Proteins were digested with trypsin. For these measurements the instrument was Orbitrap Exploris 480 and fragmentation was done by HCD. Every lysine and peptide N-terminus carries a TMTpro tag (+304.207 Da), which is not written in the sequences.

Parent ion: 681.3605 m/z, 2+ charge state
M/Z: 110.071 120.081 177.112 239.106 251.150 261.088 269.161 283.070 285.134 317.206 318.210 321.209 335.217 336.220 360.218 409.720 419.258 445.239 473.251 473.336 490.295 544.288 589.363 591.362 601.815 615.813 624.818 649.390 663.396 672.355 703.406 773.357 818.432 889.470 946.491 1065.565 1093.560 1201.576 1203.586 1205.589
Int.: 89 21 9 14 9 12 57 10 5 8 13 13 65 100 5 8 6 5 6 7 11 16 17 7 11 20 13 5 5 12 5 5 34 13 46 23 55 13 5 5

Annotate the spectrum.
269.161: y2 +HL, 473.251: y4 +GF, 544.288: y5 +A, 773.357: y7 +ND, 419.258: b1 +N, 490.295: b2 +A, 589.363: b3 +V, 703.406: b4 +N, 818.432: b5 +D, 889.470: b6 +A, 946.491: b7 +G, 1093.560: b8 +F, 615.813: b9(2+) +H, 251.150: y2-18, 1065.565: a8, 672.355: precursor-18(2+), 285.134: internal FH, 110.071: imm H, 120.081: imm F

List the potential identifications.
NAVNDAGFHL
Estimated probability: 99%
Not ruled out: none

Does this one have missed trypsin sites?
Zero missed sites.